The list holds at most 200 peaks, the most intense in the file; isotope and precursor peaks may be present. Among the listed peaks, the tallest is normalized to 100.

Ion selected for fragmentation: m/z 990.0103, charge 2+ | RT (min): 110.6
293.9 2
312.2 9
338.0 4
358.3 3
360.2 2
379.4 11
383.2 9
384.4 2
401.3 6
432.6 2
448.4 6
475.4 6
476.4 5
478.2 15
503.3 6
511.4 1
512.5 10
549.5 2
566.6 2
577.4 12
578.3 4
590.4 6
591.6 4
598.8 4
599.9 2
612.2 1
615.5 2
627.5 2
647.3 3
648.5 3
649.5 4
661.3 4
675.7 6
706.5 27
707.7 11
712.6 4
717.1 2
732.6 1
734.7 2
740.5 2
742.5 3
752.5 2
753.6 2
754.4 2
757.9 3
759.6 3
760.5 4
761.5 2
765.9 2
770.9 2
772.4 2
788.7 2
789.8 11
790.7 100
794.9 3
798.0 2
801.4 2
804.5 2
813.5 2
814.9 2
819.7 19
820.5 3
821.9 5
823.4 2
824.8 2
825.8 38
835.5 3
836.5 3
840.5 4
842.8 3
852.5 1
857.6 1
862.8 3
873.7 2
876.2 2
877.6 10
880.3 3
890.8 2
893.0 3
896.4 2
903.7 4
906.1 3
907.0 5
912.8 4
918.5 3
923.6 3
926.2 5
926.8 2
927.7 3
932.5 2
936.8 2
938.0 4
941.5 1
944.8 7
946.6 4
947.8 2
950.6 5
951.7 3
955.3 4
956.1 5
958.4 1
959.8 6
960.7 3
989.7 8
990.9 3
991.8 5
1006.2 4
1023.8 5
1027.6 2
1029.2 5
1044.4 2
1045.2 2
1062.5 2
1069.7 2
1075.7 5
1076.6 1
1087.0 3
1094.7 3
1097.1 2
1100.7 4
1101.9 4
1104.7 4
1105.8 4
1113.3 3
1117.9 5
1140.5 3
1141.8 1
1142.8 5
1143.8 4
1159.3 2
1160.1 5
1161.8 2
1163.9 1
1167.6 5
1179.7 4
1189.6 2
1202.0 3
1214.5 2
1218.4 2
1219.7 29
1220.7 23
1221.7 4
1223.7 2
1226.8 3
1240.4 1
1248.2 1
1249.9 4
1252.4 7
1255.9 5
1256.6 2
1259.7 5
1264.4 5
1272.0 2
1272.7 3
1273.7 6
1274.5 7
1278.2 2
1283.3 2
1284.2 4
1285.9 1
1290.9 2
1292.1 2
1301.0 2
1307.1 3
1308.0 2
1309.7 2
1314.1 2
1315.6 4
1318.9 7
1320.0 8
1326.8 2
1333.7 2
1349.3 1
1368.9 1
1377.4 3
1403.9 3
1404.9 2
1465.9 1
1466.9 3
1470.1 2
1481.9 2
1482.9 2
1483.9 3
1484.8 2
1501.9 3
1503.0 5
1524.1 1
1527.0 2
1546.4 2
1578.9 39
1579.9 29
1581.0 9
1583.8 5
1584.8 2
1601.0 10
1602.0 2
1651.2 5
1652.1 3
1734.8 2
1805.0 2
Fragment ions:
ion	m/z
y3	379.4
y4	478.2
y5	577.4
y6	706.5
y7	819.7
y10	1104.7
y11	1219.7
y12	1318.9
y13	1481.9
y14	1578.9
y14++	789.8
y15++	825.8
b4	401.3
b6	661.3
b7	760.5
b12	1273.7
b14	1501.9
b15	1601.0
b3-H2O	312.2
b4-H2O	383.2
b7-H2O	742.5
b14-H2O	1483.9
y5 isotope	578.3
b7 isotope	761.5
y7 isotope	820.5
y10 isotope	1105.8
y11 isotope	1220.7
y13 isotope	1482.9
b14-H2O isotope	1484.8
y14 isotope	1579.9
b15 isotope	1602.0
Putative peptide: DLTAPYVDDGLIEVVGFR, 99%
Modified residues: none; Formula: C90H139N21O29; Calculated monoisotopic mass: 1978.0048 Da; Error: +0.7 ppm; Share of listed intensity explained: 35%; Backbone bonds with an ion: 11 of 17; Observed mass: 1978.006 Da; Order not fixed by the main ion series: D1-T3, D9-L11, G16-R18

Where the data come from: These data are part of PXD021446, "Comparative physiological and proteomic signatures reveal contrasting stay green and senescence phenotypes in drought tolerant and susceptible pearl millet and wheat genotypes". Species in the dataset: Triticum aestivum and [Pennisetum] glaucum subsp. monodii. Conditions of this sample: extract: total protein, SDS-PAGE pre-fractionated, in-gel tryptic digest. Cleavage enzyme: trypsin. The instrument in this experiment was LTQ Orbitrap Elite; ions were fragmented by CID. Fragments were measured at unit resolution, so match them within 0.5 m/z.